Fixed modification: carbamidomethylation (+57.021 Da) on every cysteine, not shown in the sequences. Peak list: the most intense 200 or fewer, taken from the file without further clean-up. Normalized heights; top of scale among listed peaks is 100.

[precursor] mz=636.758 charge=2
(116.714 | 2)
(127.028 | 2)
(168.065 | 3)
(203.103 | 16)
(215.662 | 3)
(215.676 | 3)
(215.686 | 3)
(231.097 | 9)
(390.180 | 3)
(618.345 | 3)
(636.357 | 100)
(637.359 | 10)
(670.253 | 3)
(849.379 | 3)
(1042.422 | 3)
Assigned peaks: 203.103 = a2; 231.097 = b2; 390.180 = y3-CH4SO; 670.253 = y5; 849.379 = y8-CH4SO; 1042.422 = y9
Suggested sequence: TEEGSVSECM(+15.99)K, 60%
Neutral mass: 1271.501 Da

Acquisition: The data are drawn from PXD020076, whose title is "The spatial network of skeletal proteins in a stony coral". Species: Stylophora pistillata. Sample details: material: skeleton (cleaned skeletal powder); treatment: BS3 cross-linking; extract: EDTA-soluble skeletal organic matrix. The enzyme used for digestion was trypsin. Measured on Q Exactive HF.